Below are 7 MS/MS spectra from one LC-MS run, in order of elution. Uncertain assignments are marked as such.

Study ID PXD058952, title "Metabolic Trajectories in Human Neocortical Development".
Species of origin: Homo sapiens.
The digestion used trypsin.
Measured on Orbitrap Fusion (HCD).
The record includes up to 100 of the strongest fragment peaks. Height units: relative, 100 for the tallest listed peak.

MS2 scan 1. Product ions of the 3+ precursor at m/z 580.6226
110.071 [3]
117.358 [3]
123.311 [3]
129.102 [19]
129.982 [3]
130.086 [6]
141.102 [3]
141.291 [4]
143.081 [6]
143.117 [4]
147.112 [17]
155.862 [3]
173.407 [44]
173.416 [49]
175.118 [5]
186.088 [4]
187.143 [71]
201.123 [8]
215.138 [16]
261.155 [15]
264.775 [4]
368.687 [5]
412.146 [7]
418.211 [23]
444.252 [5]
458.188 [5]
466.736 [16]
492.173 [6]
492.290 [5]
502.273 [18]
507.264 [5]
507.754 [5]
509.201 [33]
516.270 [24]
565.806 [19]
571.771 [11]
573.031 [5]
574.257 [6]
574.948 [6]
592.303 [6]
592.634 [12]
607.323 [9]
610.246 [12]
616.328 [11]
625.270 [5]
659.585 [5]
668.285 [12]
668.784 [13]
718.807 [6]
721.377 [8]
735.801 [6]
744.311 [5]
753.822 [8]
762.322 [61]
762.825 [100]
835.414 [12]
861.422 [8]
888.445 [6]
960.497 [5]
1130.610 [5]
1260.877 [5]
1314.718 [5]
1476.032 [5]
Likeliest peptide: RELHGQNPVVTPC(triox)NK
ID confidence: 0.90
Not ruled out: none
Chemical formula: C71H118N24O25S; Source protein: Cleavage and polyadenylation specificity factor subunit 6 (CPSF6, Q16630)
Peak identities: 110.071 imm(H); 129.102 y1-H2O; 130.086 y1-NH3; 147.112 y1; 261.155 y2; 412.146 y3; 418.211 b7++; 466.736 b8++; 492.173 y4-NH3; 507.264 b9-H2O++; 507.754 b9-NH3++; 509.201 y4; 516.270 b9++; 565.806 b10++; 574.948 parent-NH3+++; 607.323 b11-H2O++; 610.246 y5; 616.328 b11++; 721.377 b6; 835.414 b7; 1130.610 b10

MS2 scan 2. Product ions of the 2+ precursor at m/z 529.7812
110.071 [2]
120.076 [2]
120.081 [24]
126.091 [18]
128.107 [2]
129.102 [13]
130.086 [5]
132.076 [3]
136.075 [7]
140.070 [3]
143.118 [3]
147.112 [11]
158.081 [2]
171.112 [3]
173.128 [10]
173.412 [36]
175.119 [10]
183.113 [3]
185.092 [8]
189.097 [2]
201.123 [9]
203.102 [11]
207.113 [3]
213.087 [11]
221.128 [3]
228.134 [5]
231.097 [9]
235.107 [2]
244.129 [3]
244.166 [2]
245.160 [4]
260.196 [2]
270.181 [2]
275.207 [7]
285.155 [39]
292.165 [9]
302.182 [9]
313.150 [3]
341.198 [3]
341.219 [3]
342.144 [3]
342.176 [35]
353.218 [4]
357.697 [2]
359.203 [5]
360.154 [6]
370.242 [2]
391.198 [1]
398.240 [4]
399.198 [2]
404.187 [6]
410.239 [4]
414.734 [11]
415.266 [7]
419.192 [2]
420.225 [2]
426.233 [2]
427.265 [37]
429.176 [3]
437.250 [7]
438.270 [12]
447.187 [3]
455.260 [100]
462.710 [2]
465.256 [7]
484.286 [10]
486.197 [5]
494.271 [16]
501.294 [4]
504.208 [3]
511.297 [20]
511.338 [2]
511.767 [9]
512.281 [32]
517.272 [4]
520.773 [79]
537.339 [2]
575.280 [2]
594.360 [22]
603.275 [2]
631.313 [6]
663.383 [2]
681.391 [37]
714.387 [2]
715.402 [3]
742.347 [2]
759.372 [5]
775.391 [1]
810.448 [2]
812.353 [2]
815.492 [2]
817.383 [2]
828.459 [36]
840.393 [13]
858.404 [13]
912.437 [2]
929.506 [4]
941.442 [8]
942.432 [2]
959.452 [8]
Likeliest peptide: ETFSGVYKK
ID confidence: 0.99
Not ruled out: none
Chemical formula: C49H75N11O15; Source protein: Small ribosomal subunit protein eS7 (RPS7, P62081)
Peak identities: 120.081 imm(F); 129.102 y1-H2O; 130.086 y1-NH3; 136.075 imm(Y); 147.112 y1; 203.102 a2; 213.087 b2-H2O; 231.097 b2; 244.129 int SGV; 275.207 y2; 341.198 y6++; 360.154 b3-H2O; 391.198 int FSGV; 414.734 y7++; 438.270 y3; 447.187 b4-H2O; 465.256 y8++; 504.208 b5-H2O; 520.773 parent-H2O++; 537.339 y4; 594.360 y5; 603.275 b6-H2O; 663.383 y6-H2O; 681.391 y6; 810.448 y7-H2O; 828.459 y7; 912.437 b8; 929.506 y8

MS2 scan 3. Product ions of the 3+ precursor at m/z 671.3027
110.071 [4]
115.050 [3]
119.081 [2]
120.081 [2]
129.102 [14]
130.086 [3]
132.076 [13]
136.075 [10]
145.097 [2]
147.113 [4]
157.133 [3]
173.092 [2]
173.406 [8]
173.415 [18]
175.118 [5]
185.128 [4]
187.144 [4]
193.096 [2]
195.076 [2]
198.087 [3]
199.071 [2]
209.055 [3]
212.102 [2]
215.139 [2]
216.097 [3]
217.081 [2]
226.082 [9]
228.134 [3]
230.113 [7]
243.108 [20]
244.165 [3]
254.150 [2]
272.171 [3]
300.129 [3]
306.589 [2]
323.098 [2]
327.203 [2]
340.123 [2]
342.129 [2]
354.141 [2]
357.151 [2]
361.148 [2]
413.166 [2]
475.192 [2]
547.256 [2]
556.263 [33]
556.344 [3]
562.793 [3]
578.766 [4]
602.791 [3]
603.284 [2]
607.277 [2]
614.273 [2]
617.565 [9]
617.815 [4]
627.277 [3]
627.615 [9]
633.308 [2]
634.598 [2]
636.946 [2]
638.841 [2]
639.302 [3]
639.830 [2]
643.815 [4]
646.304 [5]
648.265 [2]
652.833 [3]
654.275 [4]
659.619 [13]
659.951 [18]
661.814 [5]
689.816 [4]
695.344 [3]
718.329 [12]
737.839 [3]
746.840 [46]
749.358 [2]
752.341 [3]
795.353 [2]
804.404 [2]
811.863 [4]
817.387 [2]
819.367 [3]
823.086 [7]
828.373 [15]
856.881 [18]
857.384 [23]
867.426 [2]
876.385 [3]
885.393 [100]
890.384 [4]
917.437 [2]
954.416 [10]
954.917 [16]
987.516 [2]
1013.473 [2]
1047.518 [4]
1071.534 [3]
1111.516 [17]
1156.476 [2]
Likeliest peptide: NQGGYGGSSSSSSYGSGR(me)RF
ID confidence: 0.20
Not ruled out: NQGGYGGSSSSSSYGSGRR(me)F [0.20]
Peak identities, assuming the first: 120.081 imm(F); 136.075 imm(Y); 226.082 b2-NH3; 243.108 b2; 300.129 b3; 340.123 b4-NH3; 357.151 b4; 602.791 y11++; 646.304 y12++; 689.816 y13++; 718.329 y14++; 737.839 y15-H2O++; 746.840 y15++; 819.367 y16-H2O++; 828.373 y16++; 856.881 y17++; 857.384 y17++ M+1; 876.385 y18-H2O++; 885.393 y18++; 1013.473 y9-NH3

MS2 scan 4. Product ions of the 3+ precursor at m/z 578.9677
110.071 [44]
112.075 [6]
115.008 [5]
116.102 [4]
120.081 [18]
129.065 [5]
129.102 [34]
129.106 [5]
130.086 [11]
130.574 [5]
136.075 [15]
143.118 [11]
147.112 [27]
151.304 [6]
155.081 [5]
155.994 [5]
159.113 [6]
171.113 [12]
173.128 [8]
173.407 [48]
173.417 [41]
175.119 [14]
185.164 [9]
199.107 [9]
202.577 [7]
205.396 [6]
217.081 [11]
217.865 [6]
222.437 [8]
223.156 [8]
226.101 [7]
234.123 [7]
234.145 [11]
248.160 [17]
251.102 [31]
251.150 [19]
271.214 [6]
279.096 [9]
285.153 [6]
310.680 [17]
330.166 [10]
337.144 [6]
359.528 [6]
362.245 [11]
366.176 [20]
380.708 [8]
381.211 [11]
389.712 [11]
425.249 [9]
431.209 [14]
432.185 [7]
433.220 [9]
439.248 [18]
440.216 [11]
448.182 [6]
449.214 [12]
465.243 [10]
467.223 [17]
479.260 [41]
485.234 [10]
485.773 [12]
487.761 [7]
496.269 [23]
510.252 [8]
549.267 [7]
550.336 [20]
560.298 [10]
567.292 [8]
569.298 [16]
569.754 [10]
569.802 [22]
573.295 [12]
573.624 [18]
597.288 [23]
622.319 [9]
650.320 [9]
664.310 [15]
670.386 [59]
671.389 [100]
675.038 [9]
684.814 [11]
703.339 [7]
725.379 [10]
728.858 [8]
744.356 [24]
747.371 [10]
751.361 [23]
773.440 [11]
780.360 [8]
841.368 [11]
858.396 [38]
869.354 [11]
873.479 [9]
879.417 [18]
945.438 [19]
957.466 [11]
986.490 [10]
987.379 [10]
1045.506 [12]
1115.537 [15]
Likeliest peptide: K(me)KHPDASVNFSEFSK
ID confidence: 0.60
Not ruled out: KK(me)HPDASVNFSEFSK [0.30]
Source protein: High mobility group protein B1 (HMGB1, P09429)
Peak identities, assuming the first: 110.071 imm(H); 120.081 imm(F); 129.102 y1-H2O; 130.086 y1-NH3; 147.112 y1; 234.145 y2; 271.214 b2; 310.680 b5++; 380.708 b7-H2O++; 381.211 y3; 389.712 b7++; 439.248 b8++; 487.761 b9-NH3++; 496.269 b9++; 510.252 y4; 549.267 y10-H2O++; 569.802 b10++; 597.288 y5; 664.310 y12++; 744.356 y6; 841.368 y7-NH3; 858.396 y7; 957.466 y8; 1115.537 y10

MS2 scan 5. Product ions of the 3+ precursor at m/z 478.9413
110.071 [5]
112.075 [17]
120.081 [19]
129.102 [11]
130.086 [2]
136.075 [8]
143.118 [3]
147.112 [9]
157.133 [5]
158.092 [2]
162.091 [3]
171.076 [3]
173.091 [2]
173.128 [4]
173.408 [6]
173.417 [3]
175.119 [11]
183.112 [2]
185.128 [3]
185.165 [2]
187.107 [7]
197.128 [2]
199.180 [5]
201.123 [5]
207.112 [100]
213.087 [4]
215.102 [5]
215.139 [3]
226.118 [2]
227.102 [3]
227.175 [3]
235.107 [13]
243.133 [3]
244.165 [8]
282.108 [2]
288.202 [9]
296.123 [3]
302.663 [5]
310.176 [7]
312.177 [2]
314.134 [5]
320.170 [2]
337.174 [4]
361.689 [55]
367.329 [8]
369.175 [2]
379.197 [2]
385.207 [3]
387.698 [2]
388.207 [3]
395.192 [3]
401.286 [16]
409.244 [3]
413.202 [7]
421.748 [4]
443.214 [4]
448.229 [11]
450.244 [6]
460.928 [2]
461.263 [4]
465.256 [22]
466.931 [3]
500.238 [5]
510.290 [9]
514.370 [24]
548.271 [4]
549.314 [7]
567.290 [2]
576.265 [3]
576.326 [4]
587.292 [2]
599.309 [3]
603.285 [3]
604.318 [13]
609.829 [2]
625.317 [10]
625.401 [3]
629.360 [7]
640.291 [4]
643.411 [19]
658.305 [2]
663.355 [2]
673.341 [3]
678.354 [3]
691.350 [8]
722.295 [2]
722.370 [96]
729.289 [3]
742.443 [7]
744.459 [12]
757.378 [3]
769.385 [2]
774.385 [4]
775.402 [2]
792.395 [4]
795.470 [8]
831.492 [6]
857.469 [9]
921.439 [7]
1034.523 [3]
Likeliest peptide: RYQK(fo)STELLIR
ID confidence: 0.90
Not ruled out: none
Chemical formula: C63H107N19O19
Peak identities: 136.075 imm(Y); 158.092 y1-NH3; 175.119 y1; 288.202 y2; 302.663 b4++; 320.170 b2; 337.174 b5-H2O++; 387.698 b6-H2O++; 401.286 y3; 448.229 b3; 514.370 y4; 549.314 y9-H2O++; 576.326 a4; 587.292 b4-NH3; 604.318 b4; 625.401 y5-H2O; 643.411 y5; 663.355 a5; 673.341 b5-H2O; 691.350 b5; 744.459 y6; 774.385 b6-H2O; 792.395 b6; 831.492 y7; 921.439 b7; 1034.523 b8

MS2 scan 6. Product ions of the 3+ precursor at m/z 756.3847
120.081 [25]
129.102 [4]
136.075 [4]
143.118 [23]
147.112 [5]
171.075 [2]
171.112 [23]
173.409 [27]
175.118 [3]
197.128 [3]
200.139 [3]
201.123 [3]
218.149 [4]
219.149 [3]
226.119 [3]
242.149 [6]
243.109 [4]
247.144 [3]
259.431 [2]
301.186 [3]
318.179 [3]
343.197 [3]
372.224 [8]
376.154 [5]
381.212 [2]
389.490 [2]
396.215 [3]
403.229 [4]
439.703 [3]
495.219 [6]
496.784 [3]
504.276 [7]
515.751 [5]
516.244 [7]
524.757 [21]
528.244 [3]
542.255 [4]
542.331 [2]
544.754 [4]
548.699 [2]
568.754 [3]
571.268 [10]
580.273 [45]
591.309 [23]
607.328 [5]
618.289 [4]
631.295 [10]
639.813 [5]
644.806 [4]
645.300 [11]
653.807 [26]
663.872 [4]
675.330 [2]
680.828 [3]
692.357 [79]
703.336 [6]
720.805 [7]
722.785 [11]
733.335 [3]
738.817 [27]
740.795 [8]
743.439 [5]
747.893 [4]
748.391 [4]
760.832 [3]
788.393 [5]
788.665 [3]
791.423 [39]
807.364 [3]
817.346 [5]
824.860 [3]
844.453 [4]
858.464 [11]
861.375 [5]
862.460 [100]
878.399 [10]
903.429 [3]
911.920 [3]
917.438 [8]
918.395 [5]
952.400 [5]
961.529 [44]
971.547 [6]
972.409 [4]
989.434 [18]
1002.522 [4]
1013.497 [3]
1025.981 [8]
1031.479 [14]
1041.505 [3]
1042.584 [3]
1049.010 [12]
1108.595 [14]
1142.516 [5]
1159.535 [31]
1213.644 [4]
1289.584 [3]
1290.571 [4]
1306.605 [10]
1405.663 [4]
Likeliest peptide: AVATGK(me)MDENQFVAVTSTNAAK
ID confidence: 0.85
Not ruled out: none
Chemical formula: C96H159N27O34S
Peak identities: 120.081 imm(F); 129.102 y1-H2O; 143.118 a2; 147.112 y1; 171.112 b2; 200.139 y2-H2O; 201.123 y2-NH3; 218.149 y2; 219.149 int FV-CO; 242.149 b3; 243.109 int NQ; 247.144 int FV; 301.186 int TGK(me); 318.179 int FVA; 343.197 b4; 372.224 int ATGK(me); 396.215 y8++; 403.229 y4; 504.276 y5; 516.244 b10++; 542.331 b6; 571.268 b11-H2O++; 580.273 b11++; 591.309 y6; 644.806 b12-H2O++; 653.807 b12++; 675.330 y7-NH3; 692.357 y7; 703.336 b13++; 788.393 b8; 791.423 y8; 844.453 y9-H2O; 862.460 y9; 917.438 b9; 961.529 y10; 1013.497 y19++; 1031.479 b10; 1049.010 y20++; 1108.595 y11; 1142.516 b11-NH3; 1159.535 b11; 1289.584 b12-NH3; 1306.605 b12; 1405.663 b13

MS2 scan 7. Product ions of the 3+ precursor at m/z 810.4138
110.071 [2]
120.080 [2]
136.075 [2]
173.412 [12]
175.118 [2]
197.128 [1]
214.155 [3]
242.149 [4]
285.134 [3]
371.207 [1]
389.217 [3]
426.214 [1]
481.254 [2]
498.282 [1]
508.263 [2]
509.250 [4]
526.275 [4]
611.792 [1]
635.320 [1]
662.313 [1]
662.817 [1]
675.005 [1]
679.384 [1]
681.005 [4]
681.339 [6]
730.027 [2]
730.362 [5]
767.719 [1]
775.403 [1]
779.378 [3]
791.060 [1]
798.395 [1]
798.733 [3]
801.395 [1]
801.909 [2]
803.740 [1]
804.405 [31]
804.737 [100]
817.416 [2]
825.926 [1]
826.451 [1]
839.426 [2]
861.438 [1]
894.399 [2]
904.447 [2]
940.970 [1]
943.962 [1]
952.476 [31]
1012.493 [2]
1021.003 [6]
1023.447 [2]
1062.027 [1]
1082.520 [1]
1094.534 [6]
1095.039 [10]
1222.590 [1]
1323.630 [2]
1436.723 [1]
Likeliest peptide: QLFHPEQLITGK(me)EDAANNYAR
ID confidence: 0.85
Not ruled out: none
Chemical formula: C107H165N31O34
Peak identities: 110.071 imm(H); 120.080 imm(F); 136.075 imm(Y); 175.118 y1; 214.155 a2; 242.149 b2; 285.134 int FH; 371.207 b3-H2O; 389.217 b3; 498.282 a4; 508.263 b4-H2O; 509.250 b4-NH3; 526.275 b4; 611.792 y11++; 662.313 y12++; 662.817 y12++ M+1; 681.005 y18+++; 681.339 y18+++ M+1; 730.027 y19+++; 767.719 y20+++; 775.403 y14++; 779.378 y7; 804.405 parent-H2O+++; 804.737 parent-NH3+++; 817.416 b14-NH3++; 825.926 b14++; 839.426 y15++; 861.438 b15++; 894.399 y8; 943.962 y17-NH3++; 952.476 y17++; 1012.493 y18-NH3++; 1021.003 y18++; 1023.447 y9; 1094.534 y19++; 1095.039 y19++ M+1; 1222.590 y11; 1323.630 y12; 1436.723 y13